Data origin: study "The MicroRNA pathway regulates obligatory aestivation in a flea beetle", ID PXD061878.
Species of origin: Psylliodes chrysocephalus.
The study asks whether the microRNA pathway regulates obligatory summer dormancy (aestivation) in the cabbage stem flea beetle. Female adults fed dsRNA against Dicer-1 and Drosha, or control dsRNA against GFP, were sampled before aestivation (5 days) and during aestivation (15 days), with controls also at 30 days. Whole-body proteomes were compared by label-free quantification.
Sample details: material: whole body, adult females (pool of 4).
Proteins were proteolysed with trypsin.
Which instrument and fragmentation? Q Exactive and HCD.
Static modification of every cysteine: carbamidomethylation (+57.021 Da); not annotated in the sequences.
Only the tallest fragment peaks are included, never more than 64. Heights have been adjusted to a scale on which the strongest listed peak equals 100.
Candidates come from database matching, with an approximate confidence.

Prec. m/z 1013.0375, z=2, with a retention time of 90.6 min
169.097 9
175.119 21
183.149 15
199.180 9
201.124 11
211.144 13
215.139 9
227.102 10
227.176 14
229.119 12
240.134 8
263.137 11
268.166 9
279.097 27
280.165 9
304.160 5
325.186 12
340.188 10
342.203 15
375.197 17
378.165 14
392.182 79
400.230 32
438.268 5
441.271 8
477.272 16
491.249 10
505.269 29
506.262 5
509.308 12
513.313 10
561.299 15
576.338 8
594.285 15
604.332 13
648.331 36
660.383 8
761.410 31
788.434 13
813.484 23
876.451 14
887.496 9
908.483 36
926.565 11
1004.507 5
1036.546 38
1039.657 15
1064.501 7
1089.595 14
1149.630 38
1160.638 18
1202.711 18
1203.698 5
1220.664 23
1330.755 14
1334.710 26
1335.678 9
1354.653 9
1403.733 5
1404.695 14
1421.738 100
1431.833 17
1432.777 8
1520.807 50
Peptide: YDLLVSNALQFLSSVAER
Probability: 99%
Chemical formula: C91H145N23O29 | Intensity explained: 63% | Precursor neutral mass: 2024.060 Da
Fragment annotation:
169.097 9 none
175.119 21 y1
183.149 15 none
199.180 9 int. LL-CO
201.124 11 int. LS
211.144 13 none
215.139 9 none
227.102 10 none
227.176 14 int. LL
229.119 12 int. DL
240.134 8 none
263.137 11 none
268.166 9 none
279.097 27 b2
280.165 9 none
304.160 5 y2
325.186 12 none
340.188 10 none
342.203 15 int. DLL
375.197 17 y3
378.165 14 none
392.182 79 b3
400.230 32 none
438.268 5 none
441.271 8 int. DLLV
477.272 16 a4
491.249 10 none
505.269 29 b4
506.262 5 none
509.308 12 none
513.313 10 none
561.299 15 y5
576.338 8 a5
594.285 15 none
604.332 13 b5
648.331 36 y6
660.383 8 none
761.410 31 y7
788.434 13 none
813.484 23 none
876.451 14 b8
887.496 9 none
908.483 36 y8
926.565 11 none
1004.507 5 none
1036.546 38 y9
1039.657 15 none
1064.501 7 none
1089.595 14 none
1149.630 38 y10
1160.638 18 none
1202.711 18 none
1203.698 5 none
1220.664 23 y11
1330.755 14 none
1334.710 26 y12
1335.678 9 none
1354.653 9 none
1403.733 5 y13-H2O
1404.695 14 y13-NH3
1421.738 100 y13
1431.833 17 none
1432.777 8 none
1520.807 50 y14